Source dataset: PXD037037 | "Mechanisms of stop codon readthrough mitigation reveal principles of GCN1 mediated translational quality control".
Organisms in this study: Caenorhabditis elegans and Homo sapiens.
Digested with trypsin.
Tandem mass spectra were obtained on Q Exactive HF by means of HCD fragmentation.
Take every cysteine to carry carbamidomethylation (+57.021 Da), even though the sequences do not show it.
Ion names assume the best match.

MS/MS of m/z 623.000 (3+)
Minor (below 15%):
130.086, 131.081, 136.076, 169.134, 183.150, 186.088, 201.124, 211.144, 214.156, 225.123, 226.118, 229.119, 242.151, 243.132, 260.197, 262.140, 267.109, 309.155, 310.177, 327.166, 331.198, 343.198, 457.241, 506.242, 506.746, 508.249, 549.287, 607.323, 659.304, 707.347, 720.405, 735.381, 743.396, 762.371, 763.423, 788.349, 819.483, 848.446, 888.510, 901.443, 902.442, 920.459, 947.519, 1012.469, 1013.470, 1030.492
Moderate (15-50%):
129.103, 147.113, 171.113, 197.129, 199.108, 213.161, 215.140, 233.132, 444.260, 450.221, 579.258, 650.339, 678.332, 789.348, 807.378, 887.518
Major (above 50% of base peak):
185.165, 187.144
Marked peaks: y1 +K (147.11) | y2 +D (262.14) | y4 +ST (450.22) | y5 +E (579.26) | y6 +V (678.33) | y7 +E (807.38) | y8 +L (920.46) | y12++ (707.35) | b2 +LV (213.16) | b6 (720.41) | y1-H2O (129.10) | y1-NH3 (130.09) | y8-H2O (902.44) | y13-H2O++ (762.37) | a2 (185.17) | internal LQHE (508.25)
Best match: LVLQHEVQLEVESTDK - firm
Formula: C81H135N21O29
Monoisotopic mass: 1865.9735 Da
Share of listed intensity explained: 30%
Bonds covered: 10 of 15
Protein: Staphylococcal nuclease domain-containing protein 1 (tsn-1, Q19328)
Location: 589-604
Taxon: Caenorhabditis elegans
Order taken from the database: L1-V2, L3-Q4, H5-E6, V7-Q8, S13-T14